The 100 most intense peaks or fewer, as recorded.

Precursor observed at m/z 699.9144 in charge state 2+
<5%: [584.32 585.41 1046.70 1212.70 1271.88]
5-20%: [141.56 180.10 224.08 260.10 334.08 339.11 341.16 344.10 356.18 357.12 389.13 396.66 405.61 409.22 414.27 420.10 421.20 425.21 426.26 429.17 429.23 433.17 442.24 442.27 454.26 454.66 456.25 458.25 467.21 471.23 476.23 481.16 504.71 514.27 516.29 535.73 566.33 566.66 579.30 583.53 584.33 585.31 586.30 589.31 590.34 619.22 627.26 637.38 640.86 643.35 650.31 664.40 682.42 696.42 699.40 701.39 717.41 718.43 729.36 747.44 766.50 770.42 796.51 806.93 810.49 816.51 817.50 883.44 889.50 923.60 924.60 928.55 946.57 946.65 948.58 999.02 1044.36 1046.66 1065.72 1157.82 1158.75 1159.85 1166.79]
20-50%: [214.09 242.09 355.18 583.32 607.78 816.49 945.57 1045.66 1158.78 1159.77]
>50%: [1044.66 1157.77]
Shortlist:
1. [Carbamidomethyl]-ALLVEVQLLESK (more likely than not, 65%)
Fragment matches: 214.09 (a(2)+), 224.08 (b(2)-H2O+), 242.09 (b(2)+), 355.18 (b(3)+), 426.26 (a(4)+), 454.26 (b(4)+), 458.25 (y(4)-H2O+), 476.23 (y(4)+), 579.30 (y(10)++), 583.32 (b(5)+), 589.31 (y(5)+), 664.40 (b(6)-H2O+), 682.42 (b(6)+), 717.41 (y(6)+), 810.49 (b(7)+), 816.49 (y(7)+), 923.60 (b(8)+), 945.57 (y(8)+), 946.57 (y(8)+ 13C), 1044.66 (y(9)+), 1045.66 (y(9)+ 13C), 1157.77 (y(10)+)

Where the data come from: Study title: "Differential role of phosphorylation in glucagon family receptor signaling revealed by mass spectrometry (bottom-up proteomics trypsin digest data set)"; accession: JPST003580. Source species: Homo sapiens. Conditions of this sample: strain: FreeStyle 293-F; material: cells; treatment: vehicle (DMSO); time: 10 min. Proteins were proteolysed with trypsin. Fragment m/z values are accurate only to about 0.5.